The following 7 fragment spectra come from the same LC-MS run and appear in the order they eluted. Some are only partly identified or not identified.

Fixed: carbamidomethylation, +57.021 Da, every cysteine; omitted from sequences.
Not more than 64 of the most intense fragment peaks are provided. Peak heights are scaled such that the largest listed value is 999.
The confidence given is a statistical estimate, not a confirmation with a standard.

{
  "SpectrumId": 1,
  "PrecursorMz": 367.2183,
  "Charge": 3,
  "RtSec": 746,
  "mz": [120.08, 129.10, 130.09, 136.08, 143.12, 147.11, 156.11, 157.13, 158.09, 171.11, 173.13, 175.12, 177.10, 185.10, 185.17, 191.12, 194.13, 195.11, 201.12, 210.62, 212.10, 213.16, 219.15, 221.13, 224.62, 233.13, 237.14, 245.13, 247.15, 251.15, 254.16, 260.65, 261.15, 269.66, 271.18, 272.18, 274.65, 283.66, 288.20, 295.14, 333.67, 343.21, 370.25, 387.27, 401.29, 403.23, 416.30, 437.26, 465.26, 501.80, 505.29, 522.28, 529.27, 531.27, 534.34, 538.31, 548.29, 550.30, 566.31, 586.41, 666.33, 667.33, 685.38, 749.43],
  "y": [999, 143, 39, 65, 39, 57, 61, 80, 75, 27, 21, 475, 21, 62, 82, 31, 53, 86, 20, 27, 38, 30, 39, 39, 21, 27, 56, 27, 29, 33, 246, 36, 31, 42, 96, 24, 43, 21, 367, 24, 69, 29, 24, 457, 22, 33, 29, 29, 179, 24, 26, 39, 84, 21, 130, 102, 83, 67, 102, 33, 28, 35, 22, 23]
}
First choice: PRPNTFVIR [secure, 99%]
Bond coverage: 8 of 8
Annotated peaks: 120.08 immonium F | 158.09 y_1-NH3 | 175.12 y_1 | 185.17 VI-CO internal | 212.10 PN internal | 213.16 VI internal | 219.15 FV-CO internal | 224.62 b_4-NH3^2+ | 233.13 b_4^2+ | 237.14 b_2-NH3 | 247.15 FV internal | 254.16 b_2 | 271.18 y_2-NH3 | 274.65 b_5-H2O^2+ | 283.66 b_5^2+ | 288.20 y_2 | 370.25 y_3-NH3 | 387.27 y_3 | 437.26 a_4 | 465.26 b_4 | 501.80 y_8^2+ | 534.34 y_4 | 538.31 a_5 | 548.29 b_5-H2O | 566.31 b_5 | 749.43 y_6

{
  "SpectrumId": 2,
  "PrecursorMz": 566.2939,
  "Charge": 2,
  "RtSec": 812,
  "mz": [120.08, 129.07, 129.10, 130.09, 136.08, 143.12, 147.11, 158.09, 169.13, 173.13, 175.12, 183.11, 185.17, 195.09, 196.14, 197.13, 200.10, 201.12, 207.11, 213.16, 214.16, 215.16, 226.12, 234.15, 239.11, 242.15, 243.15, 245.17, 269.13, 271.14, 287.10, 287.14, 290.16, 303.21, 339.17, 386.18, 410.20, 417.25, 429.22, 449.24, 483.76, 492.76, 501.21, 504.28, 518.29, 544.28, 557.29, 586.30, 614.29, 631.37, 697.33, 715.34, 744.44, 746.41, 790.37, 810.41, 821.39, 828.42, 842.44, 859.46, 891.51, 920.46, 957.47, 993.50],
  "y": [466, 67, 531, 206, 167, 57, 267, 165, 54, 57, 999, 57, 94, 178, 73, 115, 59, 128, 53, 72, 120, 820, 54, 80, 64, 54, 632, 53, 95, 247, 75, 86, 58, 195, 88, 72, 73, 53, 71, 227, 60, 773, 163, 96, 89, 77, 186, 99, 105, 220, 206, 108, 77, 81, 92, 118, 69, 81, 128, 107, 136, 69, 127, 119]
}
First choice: unidentified

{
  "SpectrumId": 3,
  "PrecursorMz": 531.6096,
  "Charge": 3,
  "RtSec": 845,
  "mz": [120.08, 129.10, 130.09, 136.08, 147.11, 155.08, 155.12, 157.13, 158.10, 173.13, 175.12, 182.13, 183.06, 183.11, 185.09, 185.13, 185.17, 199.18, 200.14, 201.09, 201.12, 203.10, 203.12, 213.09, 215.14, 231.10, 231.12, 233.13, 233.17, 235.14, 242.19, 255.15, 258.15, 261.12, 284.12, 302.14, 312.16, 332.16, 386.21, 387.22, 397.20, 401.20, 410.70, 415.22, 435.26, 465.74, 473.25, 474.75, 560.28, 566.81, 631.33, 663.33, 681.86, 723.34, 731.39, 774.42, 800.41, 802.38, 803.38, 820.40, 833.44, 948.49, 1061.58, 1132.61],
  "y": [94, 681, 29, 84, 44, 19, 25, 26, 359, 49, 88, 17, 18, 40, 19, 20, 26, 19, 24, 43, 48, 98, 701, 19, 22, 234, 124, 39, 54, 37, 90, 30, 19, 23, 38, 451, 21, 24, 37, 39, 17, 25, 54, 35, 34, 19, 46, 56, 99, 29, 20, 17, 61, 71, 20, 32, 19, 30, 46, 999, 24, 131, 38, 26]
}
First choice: MVTEALKPYSSGGPR [secure, 99%]
Bond coverage: 12 of 14
Annotated peaks: 136.08 immonium Y | 155.08 GP internal | 157.13 AL-CO internal | 173.13 VT-CO internal | 175.12 y_1 | 183.11 VT-H2O internal | 185.13 AL internal | 201.09 EA internal | 201.12 VT internal | 203.10 TE-CO internal | 203.12 a_2 | 213.09 TE-H2O internal | 231.10 TE internal | 231.12 b_2 | 233.13 PY-CO internal | 242.19 LK internal | 255.15 y_2-NH3 | 261.12 PY internal | 284.12 TEA-H2O internal | 302.14 TEA internal | 332.16 b_3 | 386.21 y_4 | 401.20 VTEA internal | 410.70 y_8^2+ | 415.22 TEAL internal | 465.74 y_9-H2O^2+ | 473.25 y_5 | 474.75 y_9^2+ | 560.28 y_6 | 566.81 y_11^2+ | 631.33 y_12^2+ | 681.86 y_13^2+ | 723.34 y_7 | 731.39 y_14^2+ | 802.38 y_8-H2O | 803.38 y_8-NH3 | 820.40 y_8 | 948.49 y_9 | 1061.58 y_10 | 1132.61 y_11

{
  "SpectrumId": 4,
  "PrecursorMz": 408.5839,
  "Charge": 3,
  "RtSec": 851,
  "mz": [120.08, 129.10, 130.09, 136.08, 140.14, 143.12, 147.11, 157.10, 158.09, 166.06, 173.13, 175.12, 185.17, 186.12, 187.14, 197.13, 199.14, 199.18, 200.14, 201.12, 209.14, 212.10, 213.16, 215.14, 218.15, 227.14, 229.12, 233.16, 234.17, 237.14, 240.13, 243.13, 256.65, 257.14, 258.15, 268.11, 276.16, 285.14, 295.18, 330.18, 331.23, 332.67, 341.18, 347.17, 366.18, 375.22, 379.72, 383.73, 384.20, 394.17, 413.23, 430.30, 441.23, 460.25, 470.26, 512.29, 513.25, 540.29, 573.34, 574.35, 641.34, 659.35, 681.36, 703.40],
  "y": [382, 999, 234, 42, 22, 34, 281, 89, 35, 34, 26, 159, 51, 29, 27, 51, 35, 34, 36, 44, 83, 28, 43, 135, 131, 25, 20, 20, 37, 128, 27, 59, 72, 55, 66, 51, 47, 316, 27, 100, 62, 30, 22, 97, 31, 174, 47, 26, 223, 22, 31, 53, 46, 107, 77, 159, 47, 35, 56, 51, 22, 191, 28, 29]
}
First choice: (+26)-LSKDPNIVIAK [probable, 85%]
Bond coverage: 7 of 10
Annotated peaks: 129.10 y_1-H2O | 130.09 y_1-NH3 | 147.11 y_1 | 199.14 a_2 | 200.14 y_2-H2O | 201.12 y_2-NH3 | 218.15 y_2 | 227.14 b_2 | 331.23 y_3 | 332.67 b_6-NH3^2+ | 341.18 b_6^2+ | 430.30 y_4 | 470.26 b_4 | 681.36 b_6

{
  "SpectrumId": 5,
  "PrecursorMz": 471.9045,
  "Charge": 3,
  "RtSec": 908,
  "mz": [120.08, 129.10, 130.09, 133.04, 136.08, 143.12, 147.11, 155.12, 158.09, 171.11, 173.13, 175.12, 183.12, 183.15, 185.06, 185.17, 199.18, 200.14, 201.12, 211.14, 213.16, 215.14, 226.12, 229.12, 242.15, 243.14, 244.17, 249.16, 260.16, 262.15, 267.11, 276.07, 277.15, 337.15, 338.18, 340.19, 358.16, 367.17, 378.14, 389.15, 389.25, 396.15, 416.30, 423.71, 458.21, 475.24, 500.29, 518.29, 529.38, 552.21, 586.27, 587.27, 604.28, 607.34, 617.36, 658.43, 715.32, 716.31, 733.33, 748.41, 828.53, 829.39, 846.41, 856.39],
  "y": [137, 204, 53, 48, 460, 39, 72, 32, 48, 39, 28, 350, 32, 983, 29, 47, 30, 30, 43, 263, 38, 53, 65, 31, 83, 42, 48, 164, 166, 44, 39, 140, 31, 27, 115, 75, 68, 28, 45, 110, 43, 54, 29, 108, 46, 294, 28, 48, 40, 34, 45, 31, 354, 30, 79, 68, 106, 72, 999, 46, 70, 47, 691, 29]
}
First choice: YICDLMVENKK with an M+1 precursor [probable, 90%]
Bond coverage: 7 of 10
Annotated peaks: 129.10 y_1-H2O | 130.09 y_1-NH3 | 133.04 immonium C(cam) | 136.08 immonium Y | 147.11 y_1 | 249.16 a_2 | 277.15 b_2 | 389.25 y_3 | 500.29 y_4-H2O | 518.29 y_4 | 552.21 b_4 | 617.36 y_5 | 748.41 y_6

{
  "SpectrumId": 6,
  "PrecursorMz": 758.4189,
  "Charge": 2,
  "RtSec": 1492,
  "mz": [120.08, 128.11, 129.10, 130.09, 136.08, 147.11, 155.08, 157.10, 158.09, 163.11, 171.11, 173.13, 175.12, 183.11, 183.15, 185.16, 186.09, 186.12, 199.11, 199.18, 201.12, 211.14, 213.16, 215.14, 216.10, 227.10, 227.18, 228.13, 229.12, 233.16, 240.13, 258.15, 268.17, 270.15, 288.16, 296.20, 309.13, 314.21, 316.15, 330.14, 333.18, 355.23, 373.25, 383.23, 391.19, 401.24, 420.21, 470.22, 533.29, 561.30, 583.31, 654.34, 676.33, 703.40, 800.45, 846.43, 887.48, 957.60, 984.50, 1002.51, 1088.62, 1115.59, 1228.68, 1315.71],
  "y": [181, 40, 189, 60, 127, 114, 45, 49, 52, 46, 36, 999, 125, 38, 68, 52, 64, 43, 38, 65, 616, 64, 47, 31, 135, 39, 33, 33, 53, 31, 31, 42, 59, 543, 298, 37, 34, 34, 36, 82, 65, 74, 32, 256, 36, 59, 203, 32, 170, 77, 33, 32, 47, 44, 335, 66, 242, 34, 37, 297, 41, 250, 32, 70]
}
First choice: none found

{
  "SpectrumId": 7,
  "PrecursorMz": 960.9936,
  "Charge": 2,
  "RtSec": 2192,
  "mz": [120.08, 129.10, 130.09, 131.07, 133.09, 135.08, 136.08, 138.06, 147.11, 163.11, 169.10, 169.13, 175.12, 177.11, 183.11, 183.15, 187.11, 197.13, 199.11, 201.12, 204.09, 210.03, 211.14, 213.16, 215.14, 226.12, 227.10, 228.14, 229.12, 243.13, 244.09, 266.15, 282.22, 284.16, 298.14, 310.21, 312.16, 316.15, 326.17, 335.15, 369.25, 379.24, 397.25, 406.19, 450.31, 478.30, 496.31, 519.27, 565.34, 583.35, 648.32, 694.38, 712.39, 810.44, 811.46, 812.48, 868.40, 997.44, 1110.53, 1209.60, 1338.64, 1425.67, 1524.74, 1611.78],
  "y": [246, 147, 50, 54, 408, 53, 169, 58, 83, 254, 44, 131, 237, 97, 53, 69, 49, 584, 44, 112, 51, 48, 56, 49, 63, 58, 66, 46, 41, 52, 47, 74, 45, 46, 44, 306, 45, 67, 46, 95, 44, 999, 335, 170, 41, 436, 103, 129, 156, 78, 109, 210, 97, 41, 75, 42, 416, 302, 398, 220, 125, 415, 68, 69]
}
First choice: (+26)-IGLSVSEVIEGYEIACR [probable, 85%]
Bond coverage: 14 of 16
Annotated peaks: 136.08 immonium Y | 169.10 SV-H2O internal | 169.13 a_2 | 175.12 y_1 | 183.11 LS-H2O internal | 187.11 SV internal | 197.13 b_2 | 201.12 LS internal | 213.16 VI internal | 215.14 IE-CO internal | 229.12 EV internal | 243.13 IE internal | 282.22 a_3 | 298.14 VSE-H2O internal | 310.21 b_3 | 316.15 VSE internal | 335.15 y_2 | 369.25 a_4 | 379.24 b_4-H2O | 397.25 b_4 | 406.19 y_3 | 478.30 b_5-H2O | 496.31 b_5 | 519.27 y_4 | 565.34 b_6-H2O | 583.35 b_6 | 648.32 y_5 | 694.38 b_7-H2O | 712.39 b_7 | 811.46 b_8 | 868.40 y_7 | 997.44 y_8 | 1110.53 y_9 | 1209.60 y_10 | 1338.64 y_11 | 1425.67 y_12 | 1524.74 y_13 | 1611.78 y_14

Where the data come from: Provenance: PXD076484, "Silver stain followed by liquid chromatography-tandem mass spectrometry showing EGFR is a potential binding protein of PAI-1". Sample origin: Homo sapiens. The proteins had been digested by trypsin. Instrument: Q Exactive Plus; fragmentation: HCD.